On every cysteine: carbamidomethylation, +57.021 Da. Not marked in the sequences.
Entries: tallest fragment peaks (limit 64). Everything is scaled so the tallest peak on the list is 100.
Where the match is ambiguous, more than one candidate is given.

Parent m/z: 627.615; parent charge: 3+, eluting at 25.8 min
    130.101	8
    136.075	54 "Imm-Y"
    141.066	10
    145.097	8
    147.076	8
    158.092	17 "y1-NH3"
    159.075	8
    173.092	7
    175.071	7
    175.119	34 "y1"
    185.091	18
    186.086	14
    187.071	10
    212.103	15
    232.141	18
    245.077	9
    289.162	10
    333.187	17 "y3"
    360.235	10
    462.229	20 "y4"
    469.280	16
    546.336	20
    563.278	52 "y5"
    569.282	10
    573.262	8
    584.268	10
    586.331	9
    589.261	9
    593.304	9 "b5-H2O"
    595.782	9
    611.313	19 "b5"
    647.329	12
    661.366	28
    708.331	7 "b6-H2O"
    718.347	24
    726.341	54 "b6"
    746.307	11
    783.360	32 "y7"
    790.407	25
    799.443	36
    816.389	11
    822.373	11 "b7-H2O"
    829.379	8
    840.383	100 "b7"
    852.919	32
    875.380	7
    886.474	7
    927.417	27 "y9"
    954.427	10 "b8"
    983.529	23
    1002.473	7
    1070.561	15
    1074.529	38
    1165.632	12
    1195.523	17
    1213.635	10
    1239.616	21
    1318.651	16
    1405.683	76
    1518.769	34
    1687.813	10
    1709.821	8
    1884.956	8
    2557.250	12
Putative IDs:
#1 EREPVDNNSGGYTEASR	high
Elemental formula: C75H117N25O32 | Calculated monoisotopic mass: 1879.8296 Da | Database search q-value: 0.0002 | Neutral mass: 1879.823 Da | Order not shown by the fragments: E1-V5, S9-G10, G11-Y12, A15-S16

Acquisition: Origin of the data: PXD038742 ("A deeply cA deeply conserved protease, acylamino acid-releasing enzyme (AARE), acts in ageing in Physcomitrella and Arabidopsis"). Recorded for this sample: organism: Physcomitrella patens. Protease for the digest: trypsin. What were the spectra measured on? Q Exactive.